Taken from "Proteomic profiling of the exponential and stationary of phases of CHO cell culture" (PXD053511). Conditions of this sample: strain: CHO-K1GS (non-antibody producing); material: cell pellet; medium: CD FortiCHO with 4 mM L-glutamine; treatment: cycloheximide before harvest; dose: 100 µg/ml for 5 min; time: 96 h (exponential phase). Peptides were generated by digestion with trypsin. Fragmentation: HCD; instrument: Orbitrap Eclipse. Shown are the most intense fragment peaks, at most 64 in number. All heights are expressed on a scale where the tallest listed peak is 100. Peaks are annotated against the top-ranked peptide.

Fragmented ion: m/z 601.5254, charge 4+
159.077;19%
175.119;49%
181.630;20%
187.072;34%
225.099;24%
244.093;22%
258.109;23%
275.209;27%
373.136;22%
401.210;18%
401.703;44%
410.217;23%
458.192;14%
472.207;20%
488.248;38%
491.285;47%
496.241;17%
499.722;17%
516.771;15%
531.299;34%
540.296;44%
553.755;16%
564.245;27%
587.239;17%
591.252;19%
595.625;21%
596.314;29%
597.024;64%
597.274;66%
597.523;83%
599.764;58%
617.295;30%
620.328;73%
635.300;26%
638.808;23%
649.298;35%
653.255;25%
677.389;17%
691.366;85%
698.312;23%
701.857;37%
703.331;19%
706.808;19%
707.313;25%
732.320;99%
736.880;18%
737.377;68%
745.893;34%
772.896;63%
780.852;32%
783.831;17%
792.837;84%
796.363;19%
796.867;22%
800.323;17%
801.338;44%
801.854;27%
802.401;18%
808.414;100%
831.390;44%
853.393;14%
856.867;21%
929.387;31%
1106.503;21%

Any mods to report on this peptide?
No, nothing to report.

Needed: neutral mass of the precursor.
2402.072 Da, i.e. (m/z − 1.00728) × 4.

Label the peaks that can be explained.
y(2) 275.209 | y(4) 491.285 | y(5) 620.328 | y(6) 691.366 | y(7)++ 410.217 | y(9)++ 496.241 | y(10) 1106.503 | y(10)++ 553.755 | y(12)++ 638.808 | y(13)++ 703.331 | y(14)++ 796.363 | y(15)++ 853.393 | b(2) 225.099 | b(6) 698.312 | b(8)++ 499.722 | b(9)++ 564.245 | b(10)++ 599.764 | b(11)++ 649.298 | b(12)++ 706.808 | b(14)++ 792.837 | b(15)++ 856.867 | y(7)-NH3 802.401 | y(7)-H2O++ 401.210 | y(7)-NH3++ 401.703 | b(10)-NH3++ 591.252 | b(14)-H2O++ 783.831 | precursor-H2O++++ 597.024 | precursor-NH3++++ 597.274 | precursor-NH3++++ isotope 597.523 | b(12)++ isotope 707.313 | y(14)++ isotope 796.867

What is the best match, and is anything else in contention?
HSESEKNWEAVDGDQAESEKK
How sure: 99%
Close rivals: none
Probable co-eluting peptide: AGDEVDEPSER (2+, m/z 602.26): y(1) 175.119 | b(3) 244.093 | b(4) 373.136 | b(5) 472.207 | y(4) 488.248 | y(5) 617.295 | y(6) 732.320 | y(7) 831.390